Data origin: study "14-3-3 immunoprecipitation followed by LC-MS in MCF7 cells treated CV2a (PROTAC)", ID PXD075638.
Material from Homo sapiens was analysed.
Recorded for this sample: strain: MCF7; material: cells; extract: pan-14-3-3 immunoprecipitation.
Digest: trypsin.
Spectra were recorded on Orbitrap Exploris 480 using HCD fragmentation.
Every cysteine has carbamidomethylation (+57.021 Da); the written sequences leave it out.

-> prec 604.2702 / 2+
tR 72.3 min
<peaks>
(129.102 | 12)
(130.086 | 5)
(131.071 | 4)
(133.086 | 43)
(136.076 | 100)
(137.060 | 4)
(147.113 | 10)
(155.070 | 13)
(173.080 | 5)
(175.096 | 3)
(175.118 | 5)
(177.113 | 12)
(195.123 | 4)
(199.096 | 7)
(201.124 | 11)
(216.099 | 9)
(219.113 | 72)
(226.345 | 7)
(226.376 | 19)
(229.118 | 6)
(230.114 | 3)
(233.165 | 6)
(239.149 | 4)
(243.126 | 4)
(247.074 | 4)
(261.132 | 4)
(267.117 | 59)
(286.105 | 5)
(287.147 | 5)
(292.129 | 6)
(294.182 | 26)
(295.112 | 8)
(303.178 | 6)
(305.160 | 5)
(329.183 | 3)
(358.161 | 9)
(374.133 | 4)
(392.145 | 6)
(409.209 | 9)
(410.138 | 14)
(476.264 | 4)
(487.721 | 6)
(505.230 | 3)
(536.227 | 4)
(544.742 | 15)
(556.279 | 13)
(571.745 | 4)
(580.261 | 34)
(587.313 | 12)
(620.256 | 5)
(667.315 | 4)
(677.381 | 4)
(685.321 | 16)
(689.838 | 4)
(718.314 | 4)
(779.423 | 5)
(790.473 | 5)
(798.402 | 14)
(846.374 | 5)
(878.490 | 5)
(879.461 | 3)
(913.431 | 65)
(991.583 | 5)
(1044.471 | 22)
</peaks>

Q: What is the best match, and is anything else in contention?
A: YMDIEFDFK, probability 0.99

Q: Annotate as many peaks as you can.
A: 136.076 immonium Y, 913.431 y7+, 267.117 a2+, 294.182 y2+, 1044.471 y8+, 685.321 y5+, 410.138 b3+, 798.402 y6+, 556.279 y4+, 129.102 y1-H2O+, 201.124 int DI-CO, 147.113 y1+, 358.161 int DIE, 409.209 y3+, 295.112 b2+, 392.145 int EFD, 229.118 int DI, 130.086 y1-NH3+, 667.315 y5-H2O+, 374.133 int EFD-H2O, 247.074 int MD, 505.230 int DIEF

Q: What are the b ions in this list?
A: b2 and b3.